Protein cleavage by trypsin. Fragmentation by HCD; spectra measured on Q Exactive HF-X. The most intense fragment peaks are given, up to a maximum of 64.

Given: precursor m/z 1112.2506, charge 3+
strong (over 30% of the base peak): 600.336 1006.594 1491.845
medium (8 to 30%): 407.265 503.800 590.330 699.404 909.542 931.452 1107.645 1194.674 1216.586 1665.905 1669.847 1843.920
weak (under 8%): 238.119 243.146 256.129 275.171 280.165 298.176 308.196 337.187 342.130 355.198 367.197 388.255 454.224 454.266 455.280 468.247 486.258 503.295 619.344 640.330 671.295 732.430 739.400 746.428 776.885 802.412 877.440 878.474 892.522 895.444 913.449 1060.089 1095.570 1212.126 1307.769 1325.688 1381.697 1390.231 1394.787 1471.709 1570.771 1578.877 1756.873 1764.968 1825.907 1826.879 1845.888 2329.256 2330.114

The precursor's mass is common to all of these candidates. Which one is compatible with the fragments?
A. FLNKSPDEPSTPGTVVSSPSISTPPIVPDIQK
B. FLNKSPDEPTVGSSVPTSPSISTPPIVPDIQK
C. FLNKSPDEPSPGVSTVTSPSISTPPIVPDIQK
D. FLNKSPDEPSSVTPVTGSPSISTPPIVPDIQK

Answer: A, FLNKSPDEPSTPGTVVSSPSISTPPIVPDIQK. b and y ions that find a matching peak: 28 for A, 21 for B, 21 for C and 21 for D.

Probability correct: 0.99
Marked peaks: 275.171 y2 | 388.255 y3 | 600.336 y5 | 699.404 y6 | 909.542 y8 | 455.280 y8^2 | 1006.594 y9 | 503.800 y9^2 | 1107.645 y10 | 1194.674 y11 | 1307.769 y12 | 1394.787 y13 | 1491.845 y14 | 746.428 y14^2 | 1578.877 y15 | 1665.905 y16 | 1764.968 y17 | 1060.089 y21^2 | 503.295 b4 | 590.330 b5 | 802.412 b7 | 931.452 b8 | 1216.586 b11 | 1471.709 b14 | 1570.771 b15 | 1669.847 b16 | 1756.873 b17 | 1843.920 b18 | 486.258 y4-NH3 | 892.522 y8-NH3 | 243.146 b2-H2O | 913.449 b8-H2O | 776.885 b15-H2O^2 | 1825.907 b18-H2O | 1826.879 b18-NH3 | 238.119 internal TPG-H2O | 256.129 internal TPG | 280.165 internal PSI-H2O | 298.176 internal PSI | 308.196 internal PPI | 342.130 internal PDE | 355.198 internal PGTV | 407.265 internal PPIV | 454.266 internal PGTVV | 619.344 internal PPIVPD